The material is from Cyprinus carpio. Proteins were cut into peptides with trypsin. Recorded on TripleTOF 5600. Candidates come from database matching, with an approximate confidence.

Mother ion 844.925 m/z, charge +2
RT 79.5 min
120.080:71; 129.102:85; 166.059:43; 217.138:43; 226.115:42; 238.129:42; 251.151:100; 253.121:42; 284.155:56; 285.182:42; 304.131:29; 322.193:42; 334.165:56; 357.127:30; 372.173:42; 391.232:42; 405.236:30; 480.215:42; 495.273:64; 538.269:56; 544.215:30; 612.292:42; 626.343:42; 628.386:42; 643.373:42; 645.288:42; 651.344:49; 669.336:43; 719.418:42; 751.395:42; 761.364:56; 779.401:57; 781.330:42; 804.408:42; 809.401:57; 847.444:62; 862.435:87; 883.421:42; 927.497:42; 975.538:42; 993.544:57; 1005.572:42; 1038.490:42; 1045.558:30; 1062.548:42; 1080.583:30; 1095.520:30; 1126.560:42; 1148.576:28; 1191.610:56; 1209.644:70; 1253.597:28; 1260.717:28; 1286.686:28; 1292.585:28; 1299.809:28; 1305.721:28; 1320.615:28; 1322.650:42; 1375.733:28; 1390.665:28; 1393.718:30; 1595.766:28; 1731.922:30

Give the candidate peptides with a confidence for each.
IHATLDQTLSELNSF (prob. 0.99)

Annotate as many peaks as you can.
y2 at 253.121; y7 at 809.401; y9 at 1038.490; b2 at 251.151; b3 at 322.193; b6 at 651.344; b7 at 779.401; b9 at 993.544; b10 at 1080.583; b8-H2O at 862.435; b9-H2O at 975.538; b10-H2O at 1062.548; b11-H2O at 1191.610; imm F at 120.080

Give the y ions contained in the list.
y2, y7 and y9.

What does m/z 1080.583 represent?
The peak at m/z 1080.583 comes from b10, that is, the first 10 residues (IHATLDQTLS), charge 1+.